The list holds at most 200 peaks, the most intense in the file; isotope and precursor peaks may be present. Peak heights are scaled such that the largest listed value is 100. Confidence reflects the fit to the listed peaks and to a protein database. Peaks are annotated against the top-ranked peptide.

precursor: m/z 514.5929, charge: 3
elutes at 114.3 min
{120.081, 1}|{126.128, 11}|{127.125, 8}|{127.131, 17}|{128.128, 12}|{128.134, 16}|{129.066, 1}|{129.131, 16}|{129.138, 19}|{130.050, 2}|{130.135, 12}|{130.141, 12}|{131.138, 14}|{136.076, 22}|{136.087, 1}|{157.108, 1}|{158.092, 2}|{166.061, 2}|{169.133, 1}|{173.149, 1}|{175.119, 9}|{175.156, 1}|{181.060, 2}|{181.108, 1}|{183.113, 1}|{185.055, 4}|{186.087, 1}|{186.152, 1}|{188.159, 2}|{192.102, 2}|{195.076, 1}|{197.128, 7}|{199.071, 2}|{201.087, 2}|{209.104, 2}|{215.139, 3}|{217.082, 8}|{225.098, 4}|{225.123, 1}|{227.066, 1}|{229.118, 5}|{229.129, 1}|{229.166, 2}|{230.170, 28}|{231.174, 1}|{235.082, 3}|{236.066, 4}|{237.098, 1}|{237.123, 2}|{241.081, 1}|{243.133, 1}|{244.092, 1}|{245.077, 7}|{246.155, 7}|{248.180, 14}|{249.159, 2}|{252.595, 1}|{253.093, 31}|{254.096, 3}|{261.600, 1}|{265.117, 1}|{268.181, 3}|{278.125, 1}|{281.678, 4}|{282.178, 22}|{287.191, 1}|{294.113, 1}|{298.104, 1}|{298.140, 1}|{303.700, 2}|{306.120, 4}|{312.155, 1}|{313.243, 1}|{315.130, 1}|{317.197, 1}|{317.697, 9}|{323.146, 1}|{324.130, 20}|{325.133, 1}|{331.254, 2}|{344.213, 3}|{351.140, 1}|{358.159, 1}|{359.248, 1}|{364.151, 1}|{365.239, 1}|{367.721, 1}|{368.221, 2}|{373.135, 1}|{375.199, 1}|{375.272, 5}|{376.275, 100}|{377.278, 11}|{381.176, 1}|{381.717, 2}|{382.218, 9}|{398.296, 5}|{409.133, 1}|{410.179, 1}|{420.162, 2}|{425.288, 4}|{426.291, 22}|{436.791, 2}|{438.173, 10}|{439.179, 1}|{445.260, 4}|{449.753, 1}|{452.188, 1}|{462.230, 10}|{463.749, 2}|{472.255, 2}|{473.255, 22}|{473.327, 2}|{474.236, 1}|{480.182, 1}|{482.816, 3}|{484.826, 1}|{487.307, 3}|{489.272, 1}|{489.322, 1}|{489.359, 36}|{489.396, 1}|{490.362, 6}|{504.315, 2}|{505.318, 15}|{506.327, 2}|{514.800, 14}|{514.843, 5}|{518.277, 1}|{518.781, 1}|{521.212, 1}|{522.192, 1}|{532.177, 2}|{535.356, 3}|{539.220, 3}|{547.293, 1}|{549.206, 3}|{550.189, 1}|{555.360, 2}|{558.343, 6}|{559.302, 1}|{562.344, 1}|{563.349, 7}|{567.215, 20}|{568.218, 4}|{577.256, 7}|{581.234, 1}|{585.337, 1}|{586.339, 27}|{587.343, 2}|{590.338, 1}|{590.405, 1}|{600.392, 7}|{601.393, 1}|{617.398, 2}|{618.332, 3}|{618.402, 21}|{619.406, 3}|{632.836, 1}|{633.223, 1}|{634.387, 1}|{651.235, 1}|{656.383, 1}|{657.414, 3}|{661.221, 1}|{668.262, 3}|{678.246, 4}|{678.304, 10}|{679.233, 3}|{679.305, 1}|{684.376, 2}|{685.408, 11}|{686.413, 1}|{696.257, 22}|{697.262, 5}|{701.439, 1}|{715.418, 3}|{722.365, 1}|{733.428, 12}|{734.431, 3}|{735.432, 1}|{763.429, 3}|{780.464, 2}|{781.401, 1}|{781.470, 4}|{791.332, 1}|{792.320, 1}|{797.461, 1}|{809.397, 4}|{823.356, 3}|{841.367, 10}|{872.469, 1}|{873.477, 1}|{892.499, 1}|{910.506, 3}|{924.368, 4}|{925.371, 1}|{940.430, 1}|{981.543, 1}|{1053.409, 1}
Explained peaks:
376.275: y1 +K[TMT6plex]
489.359: y2 +L
618.402: y3 +E
733.428: y4 +D
253.093: b2 +DH
324.130: b3 +A
438.173: b4 +N
567.215: b5 +E
696.257: b6 +E
924.368: b8 +LD
1053.409: b9 +E
359.248: y1-NH3
600.392: y3-H2O
715.418: y4-H2O
235.082: b2-H2O
306.120: b3-H2O
420.162: b4-H2O
549.206: b5-H2O
550.189: b5-NH3
678.246: b6-H2O
679.233: b6-NH3
791.332: b7-H2O
792.320: b7-NH3
225.098: a2
410.179: a4
539.220: a5
668.262: a6
158.092: AN-CO internal
181.108: HA-CO internal
186.087: AN internal
209.104: HA internal
215.139: EL-CO internal
217.082: DE-CO internal
225.123: EL-H2O internal
227.066: DE-H2O internal
229.118: LD internal
243.133: EL internal
244.092: NE internal
245.077: DE internal
315.130: ANE internal
323.146: HAN internal
358.159: ELD internal
373.135: NEE internal
452.188: HANE internal
230.170: tag ion
126.128: reporter
127.125: reporter
127.131: reporter
128.128: reporter
128.134: reporter
129.131: reporter
129.138: reporter
130.135: reporter
130.141: reporter
131.138: reporter
231.174: tag ion M+1
254.096: b2 M+1
325.133: b3 M+1
377.278: y1 M+1
439.179: b4 M+1
490.362: y2 M+1
568.218: b5 M+1
601.393: y3-H2O M+1
619.406: y3 M+1
697.262: b6 M+1
734.431: y4 M+1
735.432: y4 M+2
925.371: b8 M+1
Call: DHANEELDELK[TMT6plex]
Posterior probability: 99%
Chemical formula: C62[13C]4H105N16[15N]O25
Calculated mass: 1540.7572 Da
Bonds covered: 9 of 10
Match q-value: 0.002
Order not shown by the fragments: D1-H2

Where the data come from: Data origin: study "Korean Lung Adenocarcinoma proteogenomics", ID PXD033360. Organism of origin: Homo sapiens. The sample: material: lung tissue; clinical group: never-smoker lung adenocarcinoma without EGFR or ALK alteration; extract: tryptic peptides, high-pH reversed-phase fraction, global proteome; fraction: 15. Cleavage enzyme: trypsin. Spectra were acquired by HCD fragmentation; the instrument was Q Exactive.